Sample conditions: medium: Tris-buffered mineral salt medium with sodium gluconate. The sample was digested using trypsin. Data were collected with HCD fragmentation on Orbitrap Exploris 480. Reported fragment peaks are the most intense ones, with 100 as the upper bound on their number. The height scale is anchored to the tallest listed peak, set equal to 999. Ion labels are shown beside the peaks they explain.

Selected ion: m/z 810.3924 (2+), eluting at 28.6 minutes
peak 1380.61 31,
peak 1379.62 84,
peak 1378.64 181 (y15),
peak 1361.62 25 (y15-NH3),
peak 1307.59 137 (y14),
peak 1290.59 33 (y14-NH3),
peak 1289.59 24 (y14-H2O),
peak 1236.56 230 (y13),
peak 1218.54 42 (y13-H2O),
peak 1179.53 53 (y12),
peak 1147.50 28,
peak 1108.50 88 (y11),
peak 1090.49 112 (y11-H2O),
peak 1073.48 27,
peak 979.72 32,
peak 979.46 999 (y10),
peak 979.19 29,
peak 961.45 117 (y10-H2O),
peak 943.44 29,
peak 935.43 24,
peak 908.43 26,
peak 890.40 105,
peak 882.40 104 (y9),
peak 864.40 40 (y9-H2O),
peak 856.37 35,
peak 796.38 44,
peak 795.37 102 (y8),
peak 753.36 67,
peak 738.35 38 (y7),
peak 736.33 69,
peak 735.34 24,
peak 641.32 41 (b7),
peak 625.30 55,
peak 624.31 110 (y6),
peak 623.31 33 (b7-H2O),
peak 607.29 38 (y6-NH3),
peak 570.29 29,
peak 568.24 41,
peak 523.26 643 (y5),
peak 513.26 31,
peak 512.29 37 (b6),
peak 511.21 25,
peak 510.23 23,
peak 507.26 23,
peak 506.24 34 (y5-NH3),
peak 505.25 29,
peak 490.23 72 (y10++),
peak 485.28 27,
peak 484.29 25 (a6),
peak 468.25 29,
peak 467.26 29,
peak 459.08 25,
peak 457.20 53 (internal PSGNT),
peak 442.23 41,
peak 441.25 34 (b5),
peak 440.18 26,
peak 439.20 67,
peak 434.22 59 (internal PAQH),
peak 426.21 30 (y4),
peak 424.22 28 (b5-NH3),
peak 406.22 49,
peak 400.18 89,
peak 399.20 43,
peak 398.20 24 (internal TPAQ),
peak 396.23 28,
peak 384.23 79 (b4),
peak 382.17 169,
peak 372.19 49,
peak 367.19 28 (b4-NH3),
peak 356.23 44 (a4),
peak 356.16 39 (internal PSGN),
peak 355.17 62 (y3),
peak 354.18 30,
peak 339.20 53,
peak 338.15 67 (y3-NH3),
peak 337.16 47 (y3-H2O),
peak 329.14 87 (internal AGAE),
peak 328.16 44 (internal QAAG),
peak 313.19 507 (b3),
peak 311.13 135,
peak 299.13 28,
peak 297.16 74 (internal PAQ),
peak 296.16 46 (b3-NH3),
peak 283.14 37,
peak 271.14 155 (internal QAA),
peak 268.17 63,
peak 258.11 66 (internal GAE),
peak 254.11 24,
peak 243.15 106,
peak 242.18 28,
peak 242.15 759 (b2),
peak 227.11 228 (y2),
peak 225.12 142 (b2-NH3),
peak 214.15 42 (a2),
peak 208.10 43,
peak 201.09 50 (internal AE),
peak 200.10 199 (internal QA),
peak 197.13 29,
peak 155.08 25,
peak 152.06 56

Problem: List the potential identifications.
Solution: LQAAGAEPSGNTPAQHA [secure]

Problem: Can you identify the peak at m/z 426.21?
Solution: The annotation at m/z 426.21 is y4, which stands for the last 4 residues (AQHA), charge 1+.